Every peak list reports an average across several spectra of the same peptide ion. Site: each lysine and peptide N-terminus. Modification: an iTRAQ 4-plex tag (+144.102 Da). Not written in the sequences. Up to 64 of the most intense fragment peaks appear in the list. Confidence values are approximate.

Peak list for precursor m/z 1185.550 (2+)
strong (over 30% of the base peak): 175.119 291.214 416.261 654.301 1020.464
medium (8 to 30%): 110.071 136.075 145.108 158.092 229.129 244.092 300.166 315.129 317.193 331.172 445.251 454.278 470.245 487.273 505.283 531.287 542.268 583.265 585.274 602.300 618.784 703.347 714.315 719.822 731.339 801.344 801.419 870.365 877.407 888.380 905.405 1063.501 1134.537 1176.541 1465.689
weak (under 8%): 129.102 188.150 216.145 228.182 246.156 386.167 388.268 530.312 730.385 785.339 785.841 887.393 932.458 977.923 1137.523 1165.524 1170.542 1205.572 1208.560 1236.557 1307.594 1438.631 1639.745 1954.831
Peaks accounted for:
| m/z | ion |
|---|---|
| 416.26 | y4 |
| 175.12 | y1 |
| 654.30 | b11^2 |
| 1020.46 | y19^2 |
| 602.30 | b4 |
| 1465.69 | y14 |
| 618.78 | b10^2 |
| 585.27 | b4-NH3 |
| 331.17 | b2 |
| 145.11 | whole tag |
| 719.82 | b12^2 |
| 158.09 | y1-NH3 |
| 703.35 | a5 |
| 1176.54 | prec-H2O^2 |
| 317.19 | y3 |
| 801.42 | y8 |
| 1134.54 | y11 |
| 731.34 | b5 |
| 487.27 | b3 |
| 714.32 | b5-NH3 |
| 229.13 | y2-NH3 |
| 470.25 | b3-NH3 |
| 531.29 | y5 |
| 136.08 | immonium Y |
| 300.17 | y3-NH3 |
| 888.38 | b7-NH3 |
| 877.41 | a7 |
| 244.09 | internal QD |
| 1063.50 | y10 |
| 315.13 | internal AQD |
| 801.34 | b6-NH3 |
| 905.41 | b7 |
| 932.46 | y9 |
| 1165.52 | b9 |
| 1307.59 | b11 |
| 246.16 | y2 |
| 1205.57 | y12 |
| 887.39 | b7-H2O |
| 1639.75 | y16 |
| 216.15 | b1 |
| 1954.83 | b17 |
| 977.92 | b17^2 |
| 1208.56 | a10 |
| 785.84 | b13^2 13C |
| 1137.52 | a9 |
| 386.17 | internal AAQD |
| 730.39 | y7 |
| 785.34 | b13^2 |
| 1438.63 | b12 |
| 1236.56 | b10 |
| 188.15 | a1 |
First choice: ADRDESSPYAAMMAAQDVAAR 0.99
Modified residues: only the fixed ones
Molecular formula: C94[13C]3H156N29[15N]O35S2
Calculated monoisotopic mass: 2369.0862 Da
Matched intensity: 82%
Bonds covered: 17 of 20

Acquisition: The sample originates from Plasmodium falciparum. Precursor fragmentation: HCD.